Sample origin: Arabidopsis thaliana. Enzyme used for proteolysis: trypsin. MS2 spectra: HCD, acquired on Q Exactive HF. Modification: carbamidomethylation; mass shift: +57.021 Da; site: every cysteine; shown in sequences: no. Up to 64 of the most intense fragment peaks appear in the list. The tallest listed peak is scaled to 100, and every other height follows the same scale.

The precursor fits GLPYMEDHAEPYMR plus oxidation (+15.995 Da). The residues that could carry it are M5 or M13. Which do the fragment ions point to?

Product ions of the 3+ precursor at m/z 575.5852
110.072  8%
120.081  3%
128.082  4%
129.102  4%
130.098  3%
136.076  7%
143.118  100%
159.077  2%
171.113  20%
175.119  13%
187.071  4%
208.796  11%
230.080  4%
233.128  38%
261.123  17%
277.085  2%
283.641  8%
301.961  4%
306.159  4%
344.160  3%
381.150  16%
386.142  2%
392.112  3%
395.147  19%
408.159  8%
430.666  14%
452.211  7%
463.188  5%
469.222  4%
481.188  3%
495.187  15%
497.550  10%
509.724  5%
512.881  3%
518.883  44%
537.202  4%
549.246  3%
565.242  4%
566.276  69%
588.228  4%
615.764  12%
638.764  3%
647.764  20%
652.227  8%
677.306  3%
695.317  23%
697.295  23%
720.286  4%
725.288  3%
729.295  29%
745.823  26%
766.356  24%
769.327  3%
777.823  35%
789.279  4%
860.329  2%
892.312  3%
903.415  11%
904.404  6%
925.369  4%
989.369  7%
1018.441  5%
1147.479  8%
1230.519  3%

With the modification at M5, the peptide reads GLPYM[Oxidation]EDHAEPYMR. M5, not M13, is consistent with y4 at 566.276, y5 at 695.317 and y6 at 766.356.

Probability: 99%
Peak identities:
m/z 175.119: y1 +R
m/z 306.159: y2 +M
m/z 469.222: y3 +Y
m/z 566.276: y4 +P
m/z 283.641: y4^2
m/z 695.317: y5 +E
m/z 766.356: y6 +A
m/z 903.415: y7 +H
m/z 452.211: y7^2
m/z 1018.441: y8 +D
m/z 509.724: y8^2
m/z 1147.479: y9 +E
m/z 647.764: y10^2 +M[Oxidation]
m/z 729.295: y11^2 +Y
m/z 777.823: y12^2 +P
m/z 518.883: y12^3
m/z 171.113: b2 +GL
m/z 549.246: y4-NH3
m/z 677.306: y5-H2O
m/z 565.242: y9-H2O^2
m/z 1230.519: y10-CH4SO
m/z 615.764: y10-CH4SO^2
m/z 638.764: y10-H2O^2
m/z 697.295: y11-CH4SO^2
m/z 720.286: y11-H2O^2
m/z 745.823: y12-CH4SO^2
m/z 143.118: a2
m/z 233.128: int. PY-CO
m/z 261.123: int. PY
m/z 277.085: int. M[Oxidation]E
m/z 392.112: int. M[Oxidation]ED
m/z 408.159: int. PYM[Oxidation]
m/z 537.202: int. PYM[Oxidation]E
m/z 652.227: int. PYM[Oxidation]ED
m/z 110.072: imm(H)
m/z 136.076: imm(Y)